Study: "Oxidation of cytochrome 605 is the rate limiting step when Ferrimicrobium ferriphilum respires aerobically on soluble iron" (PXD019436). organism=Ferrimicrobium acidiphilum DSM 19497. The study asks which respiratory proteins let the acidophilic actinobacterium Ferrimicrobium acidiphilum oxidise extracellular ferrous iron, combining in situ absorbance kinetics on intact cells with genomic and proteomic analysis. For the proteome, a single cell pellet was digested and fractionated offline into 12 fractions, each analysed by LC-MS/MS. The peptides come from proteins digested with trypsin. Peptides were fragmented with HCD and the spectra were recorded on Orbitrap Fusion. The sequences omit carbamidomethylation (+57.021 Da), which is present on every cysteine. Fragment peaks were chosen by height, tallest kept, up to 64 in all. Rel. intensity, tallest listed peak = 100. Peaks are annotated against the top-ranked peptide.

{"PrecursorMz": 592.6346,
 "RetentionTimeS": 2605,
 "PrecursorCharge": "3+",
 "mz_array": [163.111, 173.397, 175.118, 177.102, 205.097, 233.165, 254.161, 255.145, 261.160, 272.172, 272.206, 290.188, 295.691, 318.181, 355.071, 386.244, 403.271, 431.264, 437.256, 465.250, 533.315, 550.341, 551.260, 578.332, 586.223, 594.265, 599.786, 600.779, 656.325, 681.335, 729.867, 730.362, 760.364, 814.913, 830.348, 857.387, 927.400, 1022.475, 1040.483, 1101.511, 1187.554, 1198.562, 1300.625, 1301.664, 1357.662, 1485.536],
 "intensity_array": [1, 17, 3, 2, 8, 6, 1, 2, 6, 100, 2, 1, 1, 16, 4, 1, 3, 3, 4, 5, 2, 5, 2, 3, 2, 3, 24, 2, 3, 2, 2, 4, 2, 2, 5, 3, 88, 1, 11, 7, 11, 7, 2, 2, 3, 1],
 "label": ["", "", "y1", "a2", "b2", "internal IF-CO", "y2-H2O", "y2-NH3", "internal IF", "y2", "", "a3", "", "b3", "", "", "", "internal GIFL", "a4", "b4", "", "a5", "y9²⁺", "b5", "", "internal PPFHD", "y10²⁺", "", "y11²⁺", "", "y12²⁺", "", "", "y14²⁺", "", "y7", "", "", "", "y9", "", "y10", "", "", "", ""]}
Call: FGIFLPPFHDFADPR (prob. 99%)
Modifications: none
Chemical formula: C88H118N20O20
Monoisotopic mass: 1774.8831 Da
Cleavages seen: 9 of 14
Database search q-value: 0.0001
Taxon: Ferrimicrobium acidiphilum
Measured neutral mass: 1774.882 Da
Residues whose order the peaks leave open: P7-F8, H9-D13